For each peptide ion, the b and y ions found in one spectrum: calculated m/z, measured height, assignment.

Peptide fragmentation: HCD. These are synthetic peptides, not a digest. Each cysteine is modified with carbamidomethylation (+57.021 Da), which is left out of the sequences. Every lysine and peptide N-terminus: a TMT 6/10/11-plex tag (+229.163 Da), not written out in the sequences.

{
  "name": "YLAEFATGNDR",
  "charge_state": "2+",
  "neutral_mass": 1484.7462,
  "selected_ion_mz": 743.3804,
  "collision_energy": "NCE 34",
  "mz": [175.119, 290.146, 393.234, 404.189, 461.210, 506.318, 562.258, 577.355, 633.295, 706.397, 780.363, 853.466, 909.406, 924.503, 980.443, 1025.551, 1082.572, 1093.527, 1196.615, 1311.642],
  "h": [999, 50, 809, 20, 90, 420, 90, 290, 110, 539, 300, 250, 140, 220, 280, 90, 30, 340, 30, 200],
  "label": ["y1", "y2", "b1", "y3", "y4", "b2", "y5", "b3", "y6", "b4", "y7", "b5", "y8", "b6", "y9", "b7", "b8", "y10", "b9", "b10"]
}

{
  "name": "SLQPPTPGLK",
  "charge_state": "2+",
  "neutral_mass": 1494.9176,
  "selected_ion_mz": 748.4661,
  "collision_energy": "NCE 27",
  "mz": [317.202, 376.276, 430.286, 469.797, 489.360, 558.345, 643.434, 655.398, 744.482, 841.534, 853.498, 938.587, 1066.646, 1120.656, 1179.730],
  "h": [60, 100, 140, 230, 10, 999, 190, 30, 20, 90, 110, 819, 50, 30, 30],
  "label": ["b1", "y1", "b2", "y7^2", "y2", "b3", "y4", "b4", "y5", "y6", "b6", "y7", "y8", "b9", "y9"]
}

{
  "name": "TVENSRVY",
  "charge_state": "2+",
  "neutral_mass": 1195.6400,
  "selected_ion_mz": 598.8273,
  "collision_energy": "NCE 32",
  "mz": [182.081, 281.150, 331.218, 430.286, 437.251, 458.756, 559.329, 638.326, 673.372, 760.404, 767.368, 866.437],
  "h": [439, 146, 292, 244, 97, 999, 536, 341, 487, 146, 171, 341],
  "label": ["y1", "y2", "b1", "b2", "y3", "b6^2", "b3", "y5", "b4", "b5", "y6", "y7"]
}

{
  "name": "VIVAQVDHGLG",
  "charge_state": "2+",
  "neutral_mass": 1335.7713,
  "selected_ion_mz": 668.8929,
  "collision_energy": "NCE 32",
  "mz": [329.239, 383.204, 442.323, 498.231, 541.391, 546.324, 574.835, 597.299, 612.428, 631.377, 740.487, 796.395, 839.555, 895.463, 954.582, 1008.547, 1091.641],
  "h": [130, 160, 140, 180, 250, 999, 719, 60, 260, 190, 669, 20, 549, 20, 430, 40, 20],
  "label": ["b1", "y4", "b2", "y5", "b3", "b8^2", "b9^2", "y6", "b4", "b10^2", "b5", "y8", "b6", "y9", "b7", "y10", "b8"]
}

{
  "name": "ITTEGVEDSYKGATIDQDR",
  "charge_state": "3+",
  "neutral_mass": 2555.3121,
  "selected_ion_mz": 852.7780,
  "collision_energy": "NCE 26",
  "mz": [175.119, 343.254, 418.204, 674.392, 731.414, 741.891, 841.456, 875.422, 941.971, 1070.065, 1074.552, 1107.540, 1191.607],
  "h": [714, 428, 856, 285, 143, 999, 285, 285, 285, 714, 571, 428, 571],
  "label": ["y1", "b1", "y3", "b4", "b5", "y11^2", "b11^2", "y8", "y15^2", "b16^2", "b8", "y18^2", "b18^2"]
}

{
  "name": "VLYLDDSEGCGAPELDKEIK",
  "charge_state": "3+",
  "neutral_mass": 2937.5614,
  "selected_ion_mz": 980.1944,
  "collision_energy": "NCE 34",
  "mz": [329.239, 376.276, 442.323, 488.334, 489.360, 545.847, 602.389, 605.386, 618.402, 715.437, 718.470, 750.956, 779.466, 833.497, 859.482, 887.992, 948.524, 952.514, 975.660, 996.030, 1035.556, 1053.543, 1090.687, 1111.057, 1161.090, 1164.599, 1167.599, 1203.771, 1221.620, 1225.612, 1249.130, 1305.672, 1429.867, 1438.672, 1509.709, 1557.925],
  "h": [609, 430, 529, 989, 170, 110, 150, 509, 110, 999, 270, 160, 240, 350, 50, 280, 579, 70, 160, 380, 160, 310, 60, 160, 50, 190, 130, 40, 120, 120, 150, 140, 370, 70, 250, 60],
  "label": ["b1", "y1", "b2", "y4^2", "y2", "y5^2", "y6^2", "b3", "y3", "y8^2", "b4", "y9^2", "y10^2", "b5", "y11^2", "y12^2", "b6", "y13^2", "y4", "y14^2", "b7", "y15^2", "y5", "y16^2", "b17^2", "b8", "y17^2", "y6", "b9", "b18^2", "y18^2", "y19^2", "y8", "b11", "b12", "y10"]
}

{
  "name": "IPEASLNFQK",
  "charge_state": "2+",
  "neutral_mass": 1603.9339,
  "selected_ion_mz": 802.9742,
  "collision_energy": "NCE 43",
  "mz": [343.254, 376.276, 504.334, 569.350, 640.387, 651.403, 727.419, 765.446, 840.503, 878.530, 954.546, 965.562, 1036.599, 1165.641, 1262.694],
  "h": [999, 470, 340, 140, 80, 300, 120, 240, 40, 90, 60, 90, 90, 50, 210],
  "label": ["b1", "y1", "y2", "b3", "b4", "y3", "b5", "y4", "b6", "y5", "b7", "y6", "y7", "y8", "y9"]
}

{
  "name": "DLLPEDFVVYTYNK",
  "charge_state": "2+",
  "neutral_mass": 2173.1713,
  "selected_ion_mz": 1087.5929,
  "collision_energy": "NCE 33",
  "mz": [345.197, 376.276, 458.281, 490.319, 571.365, 653.382, 754.430, 797.461, 912.488, 917.493, 1016.561, 1059.556, 1158.624, 1262.698, 1603.821],
  "h": [549, 210, 999, 190, 919, 310, 240, 60, 330, 320, 220, 80, 170, 80, 300],
  "label": ["b1", "y1", "b2", "y2", "b3", "y3", "y4", "b5", "b6", "y5", "y6", "b7", "b8", "y8", "y11"]
}

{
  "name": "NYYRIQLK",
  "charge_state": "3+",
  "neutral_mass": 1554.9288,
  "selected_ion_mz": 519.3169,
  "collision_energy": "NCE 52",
  "mz": [344.213, 376.276, 413.724, 489.360, 507.276, 534.295, 617.418, 670.340, 730.502],
  "h": [999, 519, 80, 260, 709, 30, 120, 210, 70],
  "label": ["b1", "y1", "b4^2", "y2", "b2", "b6^2", "y3", "b3", "y4"]
}

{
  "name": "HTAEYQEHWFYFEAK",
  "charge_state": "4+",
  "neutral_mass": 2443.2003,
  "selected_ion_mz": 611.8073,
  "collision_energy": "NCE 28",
  "mz": [224.160, 234.642, 270.161, 334.682, 362.216, 367.229, 376.276, 409.198, 416.214, 447.313, 468.277, 471.225, 520.247, 539.314, 544.764, 574.602, 576.355, 613.294, 668.357, 693.333, 706.333, 723.424, 779.867, 807.401, 831.420, 861.399, 886.487, 888.933, 934.933, 953.454, 959.478, 999.455, 1033.556, 1088.521, 1225.580],
  "h": [80, 20, 30, 70, 50, 30, 599, 20, 10, 999, 10, 170, 150, 30, 20, 50, 599, 310, 50, 20, 360, 180, 819, 10, 20, 909, 40, 10, 230, 20, 10, 110, 20, 30, 20],
  "label": ["y2^2", "b2^2", "b3^2", "b4^2", "y4^2", "b1", "y1", "b8^3", "b5^2", "y2", "b2", "b9^3", "b10^3", "b3", "b7^2", "b11^3", "y3", "b8^2", "b4", "y14^3", "b9^2", "y4", "b10^2", "y10^2", "b5", "b11^2", "y5", "y11^2", "b12^2", "y12^2", "b6", "b13^2", "y6", "b7", "b8"]
}

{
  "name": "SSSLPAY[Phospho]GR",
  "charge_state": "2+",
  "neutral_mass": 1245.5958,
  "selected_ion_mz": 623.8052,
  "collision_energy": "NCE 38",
  "mz": [175.119, 232.140, 317.202, 322.134, 404.234, 475.170, 491.266, 546.207, 604.350, 643.260, 701.403, 756.344, 772.440, 843.376, 930.408, 1015.470, 1072.491],
  "h": [629, 120, 300, 10, 180, 60, 579, 50, 999, 779, 40, 140, 260, 130, 150, 60, 150],
  "label": ["y1", "y2", "b1", "y5^2", "b2", "y3", "b3", "y4", "b4", "y5", "b5", "y6", "b6", "y7", "y8", "b7", "b8"]
}

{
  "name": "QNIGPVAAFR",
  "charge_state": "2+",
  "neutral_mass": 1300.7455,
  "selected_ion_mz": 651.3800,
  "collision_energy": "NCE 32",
  "mz": [175.119, 322.187, 358.229, 393.224, 464.262, 472.272, 563.330, 585.356, 660.383, 717.404, 739.430, 830.488, 838.498, 909.536, 944.531, 980.573, 1127.641],
  "h": [999, 120, 839, 110, 120, 759, 20, 699, 250, 969, 50, 310, 430, 500, 849, 569, 330],
  "label": ["y1", "y2", "b1", "y3", "y4", "b2", "y5", "b3", "y6", "y7", "b5", "y8", "b6", "b7", "y9", "b8", "b9"]
}

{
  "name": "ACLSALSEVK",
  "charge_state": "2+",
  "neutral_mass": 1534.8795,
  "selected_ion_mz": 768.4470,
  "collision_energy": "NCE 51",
  "mz": [301.207, 376.276, 461.238, 475.344, 574.322, 661.354, 691.419, 732.391, 845.475, 932.507],
  "h": [829, 260, 999, 100, 340, 559, 30, 210, 60, 20],
  "label": ["b1", "y1", "b2", "y2", "b3", "b4", "y4", "b5", "b6", "b7"]
}

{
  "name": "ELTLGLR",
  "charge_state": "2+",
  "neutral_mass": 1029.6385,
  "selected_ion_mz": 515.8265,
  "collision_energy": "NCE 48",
  "mz": [175.119, 288.203, 345.224, 359.213, 458.309, 472.297, 559.356, 573.345, 672.440, 686.429, 743.450],
  "h": [999, 60, 100, 729, 100, 509, 70, 659, 180, 140, 250],
  "label": ["y1", "y2", "y3", "b1", "y4", "b2", "y5", "b3", "y6", "b4", "b5"]
}